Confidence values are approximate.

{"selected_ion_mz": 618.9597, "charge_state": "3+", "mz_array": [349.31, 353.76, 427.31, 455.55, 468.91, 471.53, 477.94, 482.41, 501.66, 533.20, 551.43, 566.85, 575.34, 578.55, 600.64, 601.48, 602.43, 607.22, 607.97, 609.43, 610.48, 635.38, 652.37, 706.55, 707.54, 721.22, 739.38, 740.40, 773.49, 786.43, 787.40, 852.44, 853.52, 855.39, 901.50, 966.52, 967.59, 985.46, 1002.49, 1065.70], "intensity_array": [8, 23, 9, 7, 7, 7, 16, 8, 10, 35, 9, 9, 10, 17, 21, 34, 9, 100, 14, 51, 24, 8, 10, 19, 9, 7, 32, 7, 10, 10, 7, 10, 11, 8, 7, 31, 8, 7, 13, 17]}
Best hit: HAQALNAFTNSSTN[Deamidated]SYK
Certainty: low
Lower-ranked matches: HAQALNAFTN[Deamidated]SSTNSYK (very low)
Fragment assignments under the best match:
353.76  b7 2+
427.31  b8 2+
468.91  b9-H2O 2+
477.94  b9 2+
501.66  y9 2+
575.34  y10 2+
578.55  b11 2+
635.38  b6
706.55  b7
707.54  b7 iso1
773.49  b15 2+
853.52  b8
901.50  y8
985.46  y9-NH3
1002.49  y9

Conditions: The study covers Bathymodiolus thermophilus and Bathymodiolus azoricus. Experimental condition: material: gill tissue. Enzyme used for proteolysis: trypsin. Fragment masses are of low resolution, good to about 0.5 m/z.